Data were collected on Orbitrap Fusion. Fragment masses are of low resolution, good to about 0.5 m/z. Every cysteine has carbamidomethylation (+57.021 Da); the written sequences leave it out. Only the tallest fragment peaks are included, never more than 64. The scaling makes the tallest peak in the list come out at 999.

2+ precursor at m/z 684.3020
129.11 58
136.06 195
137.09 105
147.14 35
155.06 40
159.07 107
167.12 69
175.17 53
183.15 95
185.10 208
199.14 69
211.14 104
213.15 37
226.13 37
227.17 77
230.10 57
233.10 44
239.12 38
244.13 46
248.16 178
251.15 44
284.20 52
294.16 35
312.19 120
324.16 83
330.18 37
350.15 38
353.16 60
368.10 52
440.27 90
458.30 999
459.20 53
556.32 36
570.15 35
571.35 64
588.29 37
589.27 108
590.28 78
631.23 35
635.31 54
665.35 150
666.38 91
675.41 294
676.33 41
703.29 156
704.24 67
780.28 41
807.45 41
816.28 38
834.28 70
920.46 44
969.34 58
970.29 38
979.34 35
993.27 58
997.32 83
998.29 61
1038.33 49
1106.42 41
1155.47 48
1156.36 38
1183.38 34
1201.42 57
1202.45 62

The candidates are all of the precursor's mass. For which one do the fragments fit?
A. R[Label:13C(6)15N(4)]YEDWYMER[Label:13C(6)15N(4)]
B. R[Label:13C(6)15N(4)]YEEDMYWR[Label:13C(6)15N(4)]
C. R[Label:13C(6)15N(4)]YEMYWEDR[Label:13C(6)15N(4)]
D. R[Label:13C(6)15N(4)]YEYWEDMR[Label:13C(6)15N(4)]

B - R[Label:13C(6)15N(4)]YEEDMYWR[Label:13C(6)15N(4)]. b and y ion matches: 6 for A, 13 for B, 7 for C and 6 for D.

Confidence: almost certain, 99%
Annotation: Y immonium = 136.06, W immonium = 159.07, y1-H2O = 167.12, y1 = 185.10, b2-H2O = 312.19, b2 = 330.18, y2-H2O = 353.16, b3 = 459.20, b4-H2O = 570.15, b4 = 588.29, y4 = 665.35, prec-H2O++ = 675.41, b5 = 703.29, b5 isotope = 704.24, y5 = 780.28, b6-H2O = 816.28, b6 = 834.28, a7 = 969.34, b7-H2O = 979.34, b7 = 997.32, b7 isotope = 998.29, y7 = 1038.33, a8 = 1155.47, y8 = 1201.42